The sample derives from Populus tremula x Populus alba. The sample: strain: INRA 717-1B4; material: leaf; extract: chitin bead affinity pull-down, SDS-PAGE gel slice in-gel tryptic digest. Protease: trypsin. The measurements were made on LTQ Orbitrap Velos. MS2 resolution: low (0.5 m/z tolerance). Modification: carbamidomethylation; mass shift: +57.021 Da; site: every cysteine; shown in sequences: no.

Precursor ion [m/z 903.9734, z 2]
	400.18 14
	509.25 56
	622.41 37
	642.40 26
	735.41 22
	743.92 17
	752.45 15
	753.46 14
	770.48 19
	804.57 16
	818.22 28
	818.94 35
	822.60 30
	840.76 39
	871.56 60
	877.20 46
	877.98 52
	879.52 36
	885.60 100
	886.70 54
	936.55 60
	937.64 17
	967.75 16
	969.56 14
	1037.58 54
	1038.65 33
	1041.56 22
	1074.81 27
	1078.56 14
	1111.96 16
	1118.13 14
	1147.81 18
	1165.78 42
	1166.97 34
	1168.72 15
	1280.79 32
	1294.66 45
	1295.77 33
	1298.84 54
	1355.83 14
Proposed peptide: VWNLEQTGGSIIGGTFK, 0.99
PTMs: none; Chemical formula: C82H127N21O25; Theoretical neutral mass: 1805.9312 Da; Precursor error: +0.6 ppm; Explained intensity: 59%; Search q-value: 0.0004; Neutral mass: 1805.932 Da; Order taken from the database: V1-N3, G14-K17
Explained peaks: b3 (400.18), y5 (509.25), y6 (622.41), b5 (642.40), y7 (735.41), b6-H2O (752.45), b6 (770.48), y8-H2O (804.57), y8 (822.60), b7 (871.56), y9 (879.52), y10 (936.55), y10 isotope (937.64), y11 (1037.58), y11 isotope (1038.65), y12 (1165.78), y12 isotope (1166.97), b11-NH3 (1168.72), b12-H2O (1280.79), y13 (1294.66), y13 isotope (1295.77), b12 (1298.84), b13 (1355.83)